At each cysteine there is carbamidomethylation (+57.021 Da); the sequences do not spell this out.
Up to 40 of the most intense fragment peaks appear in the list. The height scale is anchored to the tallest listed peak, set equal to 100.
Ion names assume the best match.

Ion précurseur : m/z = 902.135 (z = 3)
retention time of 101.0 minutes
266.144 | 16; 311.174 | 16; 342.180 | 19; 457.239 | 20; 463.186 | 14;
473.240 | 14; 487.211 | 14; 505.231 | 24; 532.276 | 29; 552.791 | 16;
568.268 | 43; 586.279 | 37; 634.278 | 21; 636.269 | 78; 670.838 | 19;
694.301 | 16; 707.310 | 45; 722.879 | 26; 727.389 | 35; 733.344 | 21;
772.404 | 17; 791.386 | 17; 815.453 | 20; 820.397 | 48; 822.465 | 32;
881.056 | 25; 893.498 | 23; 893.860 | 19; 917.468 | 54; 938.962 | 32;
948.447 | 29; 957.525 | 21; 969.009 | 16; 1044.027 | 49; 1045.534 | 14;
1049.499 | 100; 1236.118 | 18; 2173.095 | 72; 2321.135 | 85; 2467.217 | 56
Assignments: {"y5+": 505.231, "y6+ +M": 636.269, "y7+ +A": 707.310, "y8+ +L": 820.397, "y9+ +Q": 948.447, "y10+ +T": 1049.499, "b5+": 487.211, "b6+ +V": 586.279, "b7+ +F": 733.344, "b9+ +LA": 917.468, "b6-H2O+": 568.268}
Possible identities:
#1 EAATNVFLAPVSVTAALTQLAMGGSER, 0.90
Explained intensity: 39% | Bond coverage: 10 of 26 | Observed mass: 2703.383 Da | Residues whose order the peaks leave open: E1-N5, L8-A9, P10-L17, G23-R27

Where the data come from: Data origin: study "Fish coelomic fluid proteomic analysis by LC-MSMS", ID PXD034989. The protease used was trypsin. Acquisition was done on timsTOF Pro.